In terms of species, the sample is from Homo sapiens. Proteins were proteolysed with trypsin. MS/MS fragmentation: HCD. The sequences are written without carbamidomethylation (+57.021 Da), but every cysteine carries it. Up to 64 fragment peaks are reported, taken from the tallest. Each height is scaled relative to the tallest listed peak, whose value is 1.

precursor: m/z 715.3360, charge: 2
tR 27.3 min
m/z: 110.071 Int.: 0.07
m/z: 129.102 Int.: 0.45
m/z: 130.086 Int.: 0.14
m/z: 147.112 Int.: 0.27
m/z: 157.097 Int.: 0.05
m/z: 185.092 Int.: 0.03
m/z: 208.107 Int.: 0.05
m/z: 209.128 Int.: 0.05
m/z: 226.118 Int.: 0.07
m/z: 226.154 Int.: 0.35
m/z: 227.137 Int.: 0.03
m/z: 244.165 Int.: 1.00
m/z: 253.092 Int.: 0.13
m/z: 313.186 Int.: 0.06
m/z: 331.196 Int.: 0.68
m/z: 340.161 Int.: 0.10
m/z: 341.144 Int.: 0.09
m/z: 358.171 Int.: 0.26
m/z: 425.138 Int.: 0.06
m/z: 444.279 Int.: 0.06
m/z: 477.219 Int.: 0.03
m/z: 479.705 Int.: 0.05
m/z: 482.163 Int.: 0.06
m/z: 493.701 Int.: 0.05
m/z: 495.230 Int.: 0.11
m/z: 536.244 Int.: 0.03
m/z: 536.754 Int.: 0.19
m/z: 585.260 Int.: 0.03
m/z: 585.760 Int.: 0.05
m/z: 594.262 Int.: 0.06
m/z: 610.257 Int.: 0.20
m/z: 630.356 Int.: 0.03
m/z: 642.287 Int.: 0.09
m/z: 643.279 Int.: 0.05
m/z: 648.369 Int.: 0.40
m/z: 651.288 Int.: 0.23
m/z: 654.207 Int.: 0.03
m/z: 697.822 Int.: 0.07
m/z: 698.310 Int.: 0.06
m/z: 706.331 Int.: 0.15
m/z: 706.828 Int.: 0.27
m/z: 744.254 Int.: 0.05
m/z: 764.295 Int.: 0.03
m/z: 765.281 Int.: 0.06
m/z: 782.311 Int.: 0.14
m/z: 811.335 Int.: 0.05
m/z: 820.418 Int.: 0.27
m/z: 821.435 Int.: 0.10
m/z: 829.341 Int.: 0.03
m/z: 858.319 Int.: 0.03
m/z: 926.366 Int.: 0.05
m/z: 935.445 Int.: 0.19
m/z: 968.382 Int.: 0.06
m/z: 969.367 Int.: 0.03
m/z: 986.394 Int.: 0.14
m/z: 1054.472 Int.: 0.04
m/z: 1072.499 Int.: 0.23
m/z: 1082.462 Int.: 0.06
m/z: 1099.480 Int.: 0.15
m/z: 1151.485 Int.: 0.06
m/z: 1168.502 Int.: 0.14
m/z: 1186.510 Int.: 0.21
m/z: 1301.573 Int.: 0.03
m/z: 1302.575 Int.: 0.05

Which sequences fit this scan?
* KNDHDGDGFISPK (0.99)

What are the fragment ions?
110.071 = immonium H | 129.102 = y1-H2O | 130.086 = y1-NH3 | 147.112 = y1 | 157.097 = internal SP-CO | 185.092 = internal SP | 226.118 = b2-NH3 | 226.154 = y2-H2O | 227.137 = y2-NH3 | 244.165 = y2 | 253.092 = internal DH | 313.186 = y3-H2O | 331.196 = y3 | 340.161 = b3-H2O | 341.144 = b3-NH3 | 358.171 = b3 | 425.138 = internal DHDG | 444.279 = y4 | 477.219 = b4-H2O | 482.163 = internal NDHD | 493.701 = b9^2 | 495.230 = b4 | 536.754 = y10^2 | 585.260 = y11-H2O^2 | 585.760 = y11-NH3^2 | 610.257 = b5 | 630.356 = y6-H2O | 642.287 = b12^2 | 648.369 = y6 | 651.288 = y12^2 | 706.331 = p-H2O^2 | 706.828 = p-NH3^2 | 764.295 = b7-H2O | 765.281 = b7-NH3 | 782.311 = b7 | 820.418 = y8 | 935.445 = y9 | 968.382 = b9-H2O | 969.367 = b9-NH3 | 986.394 = b9 | 1072.499 = y10 | 1099.480 = b10 | 1168.502 = b11-H2O | 1186.510 = b11 | 1301.573 = y12